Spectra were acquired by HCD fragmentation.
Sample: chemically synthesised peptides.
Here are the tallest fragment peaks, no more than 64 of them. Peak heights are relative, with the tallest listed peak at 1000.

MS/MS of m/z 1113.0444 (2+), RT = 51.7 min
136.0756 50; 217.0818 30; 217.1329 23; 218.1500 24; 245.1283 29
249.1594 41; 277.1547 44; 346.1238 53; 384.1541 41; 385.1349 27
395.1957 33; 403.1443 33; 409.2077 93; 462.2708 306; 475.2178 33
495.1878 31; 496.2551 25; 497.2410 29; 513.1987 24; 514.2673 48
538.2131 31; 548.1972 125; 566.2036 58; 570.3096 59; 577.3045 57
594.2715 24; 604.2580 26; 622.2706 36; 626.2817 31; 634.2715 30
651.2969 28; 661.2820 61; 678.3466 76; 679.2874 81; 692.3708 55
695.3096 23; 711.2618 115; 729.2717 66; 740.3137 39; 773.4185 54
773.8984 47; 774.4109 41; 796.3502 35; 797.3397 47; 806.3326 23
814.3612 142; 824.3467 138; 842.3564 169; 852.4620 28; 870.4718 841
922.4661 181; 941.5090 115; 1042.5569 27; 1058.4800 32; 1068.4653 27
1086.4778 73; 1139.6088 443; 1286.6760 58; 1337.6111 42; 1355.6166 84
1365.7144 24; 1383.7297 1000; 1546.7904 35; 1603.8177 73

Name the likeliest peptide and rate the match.
YLSEEGYPFPTAPPVDPFAK, probability 99%

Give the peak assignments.
imm Y 136.0756; int(SE) 217.0818; int(PF-CO) 217.1329; y2 218.1500; int(PF) 245.1283; a2 249.1594; b2 277.1547; int(SEE) 346.1238; int(SEEG) 403.1443; int(PPVD) 409.2077; y4 462.2708; b4-H2O 475.2178; int(PFPTA) 514.2673; y11++ 570.3096; b5-H2O 604.2580; b5 622.2706; a6 651.2969; b6-H2O 661.2820; b6 679.2874; y13++ 692.3708; y7 773.4185; y14++ 773.8984; a7 814.3612; b7-H2O 824.3467; b7 842.3564; y8-H2O 852.4620; y8 870.4718; y9 941.5090; y10 1042.5569; a9 1058.4800; b9-H2O 1068.4653; b9 1086.4778; y11 1139.6088; y12 1286.6760; b12-H2O 1337.6111; b12 1355.6166; y13-H2O 1365.7144; y13 1383.7297; y14 1546.7904; y15 1603.8177